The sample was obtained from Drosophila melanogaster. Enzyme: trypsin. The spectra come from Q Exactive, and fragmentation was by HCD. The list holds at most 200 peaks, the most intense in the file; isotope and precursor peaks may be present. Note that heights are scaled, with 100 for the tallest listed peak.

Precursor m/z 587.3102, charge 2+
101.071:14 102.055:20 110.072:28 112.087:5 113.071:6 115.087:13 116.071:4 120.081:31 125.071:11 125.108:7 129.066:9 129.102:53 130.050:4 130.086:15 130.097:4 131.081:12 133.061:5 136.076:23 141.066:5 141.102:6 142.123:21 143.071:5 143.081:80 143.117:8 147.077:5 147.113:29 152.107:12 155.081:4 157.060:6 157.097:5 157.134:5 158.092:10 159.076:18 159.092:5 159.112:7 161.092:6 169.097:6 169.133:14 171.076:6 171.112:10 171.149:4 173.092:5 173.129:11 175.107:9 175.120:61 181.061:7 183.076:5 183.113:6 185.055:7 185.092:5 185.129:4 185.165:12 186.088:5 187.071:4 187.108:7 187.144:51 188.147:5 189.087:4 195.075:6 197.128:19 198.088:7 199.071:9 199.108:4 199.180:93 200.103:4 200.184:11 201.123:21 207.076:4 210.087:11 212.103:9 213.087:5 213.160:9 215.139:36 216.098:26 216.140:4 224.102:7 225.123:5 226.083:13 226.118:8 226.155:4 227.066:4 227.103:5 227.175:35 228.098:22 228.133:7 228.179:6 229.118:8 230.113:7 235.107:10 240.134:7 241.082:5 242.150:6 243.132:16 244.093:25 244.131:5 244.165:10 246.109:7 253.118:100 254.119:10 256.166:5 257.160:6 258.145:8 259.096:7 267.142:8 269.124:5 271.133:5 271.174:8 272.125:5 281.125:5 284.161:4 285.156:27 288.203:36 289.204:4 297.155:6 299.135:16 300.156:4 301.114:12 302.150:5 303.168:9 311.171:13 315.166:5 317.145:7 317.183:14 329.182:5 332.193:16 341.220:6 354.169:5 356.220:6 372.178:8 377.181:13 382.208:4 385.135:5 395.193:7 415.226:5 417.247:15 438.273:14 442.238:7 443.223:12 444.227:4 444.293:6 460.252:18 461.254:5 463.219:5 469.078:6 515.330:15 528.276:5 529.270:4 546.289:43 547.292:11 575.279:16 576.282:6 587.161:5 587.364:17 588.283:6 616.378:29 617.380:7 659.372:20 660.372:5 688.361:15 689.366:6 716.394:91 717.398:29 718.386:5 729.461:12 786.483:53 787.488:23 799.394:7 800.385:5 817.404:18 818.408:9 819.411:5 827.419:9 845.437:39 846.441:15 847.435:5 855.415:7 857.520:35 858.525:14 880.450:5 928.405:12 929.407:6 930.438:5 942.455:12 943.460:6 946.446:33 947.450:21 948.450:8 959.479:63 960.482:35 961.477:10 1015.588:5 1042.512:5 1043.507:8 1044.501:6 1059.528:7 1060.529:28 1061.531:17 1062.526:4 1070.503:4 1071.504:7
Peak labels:
ion	m/z
y(1)	175.120
y(2)	288.203
y(3)	417.247
y(4)	546.289
y(5)	659.372
y(6)	716.394
y(7)	845.437
y(8)	959.479
y(9)	1060.529
b(2)	215.139
b(3)	329.182
y(1)-NH3	158.092
y(2)-NH3	271.174
y(4)-H2O	528.276
y(7)-H2O	827.419
y(8)-NH3	942.455
y(9)-H2O	1042.512
y(9)-NH3	1043.507
b(2)-H2O	197.128
b(3)-H2O	311.171
a(2)	187.144
internal-EGI	300.156
internal-NEG	301.114
internal-IEE-H2O	354.169
internal-IEE	372.178
imm. E	102.055
imm. R-NH3	112.087
a(2) M+1	188.147
b(2) M+1	216.140
y(2) M+1	289.204
y(4) M+1	547.292
y(5) M+1	660.372
y(6) M+1	717.398
y(7) M+1	846.441
y(8)-NH3 M+1	943.460
y(8) M+1	960.482
y(9)-NH3 M+1	1044.501
y(9) M+1	1061.531
y(9) M+2	1062.526
Leading candidate: LTNEGIEELR
Certainty: high
Other possibilities: none
Molecular formula: C49H84N14O19; Backbone bonds with an ion: 9 of 9